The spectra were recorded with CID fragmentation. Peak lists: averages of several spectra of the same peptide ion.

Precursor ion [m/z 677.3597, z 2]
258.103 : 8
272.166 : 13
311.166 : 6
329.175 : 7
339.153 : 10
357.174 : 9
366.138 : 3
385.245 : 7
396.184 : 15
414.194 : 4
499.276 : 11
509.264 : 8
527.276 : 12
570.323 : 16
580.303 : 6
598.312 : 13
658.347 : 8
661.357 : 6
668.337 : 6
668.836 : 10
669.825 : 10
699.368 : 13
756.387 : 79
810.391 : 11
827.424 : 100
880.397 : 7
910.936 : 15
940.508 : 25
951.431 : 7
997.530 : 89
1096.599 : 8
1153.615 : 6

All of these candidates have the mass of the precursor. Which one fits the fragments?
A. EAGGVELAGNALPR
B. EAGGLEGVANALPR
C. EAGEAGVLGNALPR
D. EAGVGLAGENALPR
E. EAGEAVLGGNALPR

Option D: EAGVGLAGENALPR. b and y ions with a match: 8 for A, 6 for B, 6 for C, 16 for D and 6 for E.

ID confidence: confident
Assigned peaks: {"y2": 272.166, "y3": 385.245, "y5": 570.323, "y6": 699.368, "y7": 756.387, "y8": 827.424, "y9": 940.508, "y10": 997.530, "y10++": 499.276, "y11": 1096.599, "y12": 1153.615, "b3": 258.103, "b4": 357.174, "b5": 414.194, "b6": 527.276, "b7": 598.312, "y8-NH3": 810.391, "b5-H2O": 396.184, "b6-H2O": 509.264, "b7-H2O": 580.303, "b10-H2O": 880.397, "b11-H2O": 951.431, "a4": 329.175, "p-H2O++": 668.337, "p-NH3++": 668.836}